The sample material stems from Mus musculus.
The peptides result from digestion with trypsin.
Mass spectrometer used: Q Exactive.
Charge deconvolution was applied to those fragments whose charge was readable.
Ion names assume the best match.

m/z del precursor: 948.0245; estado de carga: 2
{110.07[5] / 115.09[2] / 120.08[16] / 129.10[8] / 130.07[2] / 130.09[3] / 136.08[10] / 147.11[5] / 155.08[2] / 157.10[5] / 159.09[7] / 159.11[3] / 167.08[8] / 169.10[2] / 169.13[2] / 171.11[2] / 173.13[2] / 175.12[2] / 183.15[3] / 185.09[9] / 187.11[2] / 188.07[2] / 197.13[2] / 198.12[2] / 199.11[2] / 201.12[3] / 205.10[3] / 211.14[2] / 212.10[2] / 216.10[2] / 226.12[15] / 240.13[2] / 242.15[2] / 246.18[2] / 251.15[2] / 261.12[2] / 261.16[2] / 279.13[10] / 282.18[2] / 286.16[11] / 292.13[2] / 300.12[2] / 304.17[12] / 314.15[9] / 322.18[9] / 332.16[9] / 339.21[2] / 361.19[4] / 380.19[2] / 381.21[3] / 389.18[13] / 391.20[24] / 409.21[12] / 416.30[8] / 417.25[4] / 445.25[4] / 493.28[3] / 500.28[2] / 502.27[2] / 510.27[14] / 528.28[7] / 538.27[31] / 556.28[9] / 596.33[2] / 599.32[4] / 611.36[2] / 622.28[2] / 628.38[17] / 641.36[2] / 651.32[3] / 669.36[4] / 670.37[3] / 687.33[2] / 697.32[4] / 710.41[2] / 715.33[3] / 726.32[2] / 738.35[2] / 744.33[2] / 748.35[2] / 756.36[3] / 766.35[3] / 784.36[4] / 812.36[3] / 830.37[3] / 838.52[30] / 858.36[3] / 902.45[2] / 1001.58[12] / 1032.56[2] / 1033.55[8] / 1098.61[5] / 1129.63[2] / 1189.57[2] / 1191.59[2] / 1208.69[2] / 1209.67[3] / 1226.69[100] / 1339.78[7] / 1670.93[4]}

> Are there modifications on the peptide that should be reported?
Yes, record cyclisation to pyroglutamate on the N-terminus.

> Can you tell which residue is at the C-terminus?
It is lysine (K).

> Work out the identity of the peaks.
147.11 y1+ +K; 416.30 y3+ +RL; 628.38 y5+ +PD; 838.52 y7+ +PI; 1001.58 y8+ +Y; 1129.63 y9+ +Q; 1226.69 y10+ +P; 1339.78 y11+ +L; 1670.93 y14+ +PSF; 322.18 b3+ +(pyro)-QLP; 409.21 b4+ +S; 556.28 b5+ +F; 669.36 b6+ +L; 129.10 y1-H2O+; 130.09 y1-NH3+; 1208.69 y10-H2O+; 304.17 b3-H2O+; 391.20 b4-H2O+; 538.27 b5-H2O+; 197.13 a2+; 381.21 a4+; 528.28 a5+; 641.36 a6+; 157.10 int. PS-CO; 167.08 int. PS-H2O; 183.15 int. LP-CO; 185.09 int. PS; 198.12 int. PQ-CO; 211.14 int. LP; 226.12 int. PQ; 261.12 int. YP; 261.16 int. FL; 292.13 int. QY; 314.15 int. PSF-H2O; 332.16 int. PSF; 339.21 int. LPQ; 389.18 int. PQY; 445.25 int. LPSF; 502.27 int. LPQY; 599.32 int. PQYPI; 120.08 immonium F; 136.08 immonium Y

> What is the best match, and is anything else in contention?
{"(pyro)-QLPSFLPQYPIPDRLK": 0.99}